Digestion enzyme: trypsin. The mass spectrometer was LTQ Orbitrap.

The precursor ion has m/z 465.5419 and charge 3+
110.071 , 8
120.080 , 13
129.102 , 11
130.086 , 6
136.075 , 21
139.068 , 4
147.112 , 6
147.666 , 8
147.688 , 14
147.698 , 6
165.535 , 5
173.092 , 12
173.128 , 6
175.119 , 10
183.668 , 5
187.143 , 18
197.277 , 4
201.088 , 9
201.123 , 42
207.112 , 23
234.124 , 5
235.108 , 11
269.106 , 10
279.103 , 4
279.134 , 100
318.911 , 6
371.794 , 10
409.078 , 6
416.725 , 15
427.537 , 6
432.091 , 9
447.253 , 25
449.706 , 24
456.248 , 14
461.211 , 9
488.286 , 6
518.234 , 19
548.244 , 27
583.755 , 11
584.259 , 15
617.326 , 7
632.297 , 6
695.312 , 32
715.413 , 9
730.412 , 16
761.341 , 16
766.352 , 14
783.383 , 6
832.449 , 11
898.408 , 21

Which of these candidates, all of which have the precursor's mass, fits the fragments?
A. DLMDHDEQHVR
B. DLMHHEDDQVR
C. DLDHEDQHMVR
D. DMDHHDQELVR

B: DLMHHEDDQVR. The matched b and y ions number 4 for A, 7 for B, 2 for C and 1 for D.

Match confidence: confident
What each peak is:
mz,ion
175.119,y1
632.297,y5
761.341,y6
898.408,y7
449.706,y7 2+
518.234,y8 2+
583.755,y9 2+
201.123,a2
110.071,H immonium
584.259,y9 2+ isotope